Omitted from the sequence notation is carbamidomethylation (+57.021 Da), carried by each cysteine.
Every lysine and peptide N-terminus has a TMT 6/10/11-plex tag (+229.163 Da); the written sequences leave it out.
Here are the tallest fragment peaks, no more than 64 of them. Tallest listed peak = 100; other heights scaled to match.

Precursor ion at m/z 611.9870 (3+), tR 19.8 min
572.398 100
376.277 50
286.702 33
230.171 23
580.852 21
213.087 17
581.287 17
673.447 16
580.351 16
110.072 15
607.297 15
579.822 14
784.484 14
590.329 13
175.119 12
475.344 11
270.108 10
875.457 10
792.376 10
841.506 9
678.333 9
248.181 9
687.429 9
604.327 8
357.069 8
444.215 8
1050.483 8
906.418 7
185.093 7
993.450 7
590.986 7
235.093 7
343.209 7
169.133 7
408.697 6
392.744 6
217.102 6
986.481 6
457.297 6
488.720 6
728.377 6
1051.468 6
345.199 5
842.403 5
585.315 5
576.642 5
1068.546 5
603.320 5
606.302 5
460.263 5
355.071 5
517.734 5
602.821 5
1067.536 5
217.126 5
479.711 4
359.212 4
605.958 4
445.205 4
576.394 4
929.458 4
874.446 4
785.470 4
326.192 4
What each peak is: y(1) +K at 376.277 | y(2) +V at 475.344 | y(3) +P at 572.398 | y(3)++ at 286.702 | y(4) +D at 687.429 | y(5) +P at 784.484 | y(5)++ at 392.744 | y(6) +G at 841.506 | b(1) +E at 359.212 | b(2) +T at 460.263 | b(3) +M[+15.9949] at 607.297 | b(4) +A at 678.333 | b(5) +N at 792.376 | b(6) +N at 906.418 | b(7) +S at 993.450 | b(8) +G at 1050.483 | b(5)-CH4SO at 728.377 | b(7)-CH4SO at 929.458 | b(8)-CH4SO at 986.481 | p-NH3+++ at 606.302 | internal PD-CO at 185.093 | internal PD at 213.087 | internal GPD at 270.108 | tag ion at 230.171
Interpretation: ETM[+15.9949]ANNSGPDPVK, probability 99%
Formula: C71[13C]8H130N18[15N]2O27S
Calculated monoisotopic mass: 1832.9344 Da
Precursor error: +2.6 ppm
Intensity explained: 55%
Cleavages seen: 12 of 12
Protein: MAP7 domain-containing protein 1 (Map7d1, A0A8I5ZM56)
Protein positions: 743-755
Residues whose order the peaks leave open: none

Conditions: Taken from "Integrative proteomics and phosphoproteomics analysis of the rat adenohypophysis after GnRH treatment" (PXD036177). Organism of origin: Rattus norvegicus. Conditions of this sample: material: adenohypophysis; multiplexed conditions: negative control and GnRH (gonadorelin) treated. Protein digestion was performed with trypsin. Instrument used: Q Exactive HF. Fragmentation used: HCD.